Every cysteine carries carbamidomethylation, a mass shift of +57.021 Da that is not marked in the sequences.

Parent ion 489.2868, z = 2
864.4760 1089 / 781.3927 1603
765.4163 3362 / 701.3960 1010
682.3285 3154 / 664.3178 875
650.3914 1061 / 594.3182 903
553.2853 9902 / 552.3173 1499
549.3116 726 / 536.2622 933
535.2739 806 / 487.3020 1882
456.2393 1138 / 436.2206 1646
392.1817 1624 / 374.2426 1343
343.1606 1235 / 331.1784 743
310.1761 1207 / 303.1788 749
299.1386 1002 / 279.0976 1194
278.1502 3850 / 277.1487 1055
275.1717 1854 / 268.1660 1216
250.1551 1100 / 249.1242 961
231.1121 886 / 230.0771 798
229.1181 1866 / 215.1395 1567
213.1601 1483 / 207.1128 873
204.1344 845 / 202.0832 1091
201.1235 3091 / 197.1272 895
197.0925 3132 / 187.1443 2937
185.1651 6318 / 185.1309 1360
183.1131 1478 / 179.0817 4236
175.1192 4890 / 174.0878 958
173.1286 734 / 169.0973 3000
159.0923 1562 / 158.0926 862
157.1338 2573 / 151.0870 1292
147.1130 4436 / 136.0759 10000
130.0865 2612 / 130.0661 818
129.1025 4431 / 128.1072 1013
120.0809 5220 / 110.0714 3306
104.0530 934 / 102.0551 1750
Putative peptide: IVDNLLYK - 0.95
Mods: none | Calculated monoisotopic mass: 976.5593 Da | Mass error: -0.3 ppm | Bond coverage: 5 of 7 | Observed mass: 976.559 Da | Residues the ladder does not order: N4-L6
Annotated peaks: 136.0759 = Imm-Y, 185.1651 = a2, 147.1130 = y1, 129.1025 = y1-H2O, 765.4163 = y6, 130.0865 = y1-NH3, 213.1601 = b2, 343.1606 = int(DNL), 310.1761 = y2, 864.4760 = y7, 650.3914 = y5

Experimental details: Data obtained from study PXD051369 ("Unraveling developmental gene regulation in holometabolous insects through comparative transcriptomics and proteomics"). Sampled organism(s): Bombyx mori. Peptides were generated by digestion with trypsin. The peptide ions were fragmented by HCD; the mass spectrometer was Orbitrap Exploris 480.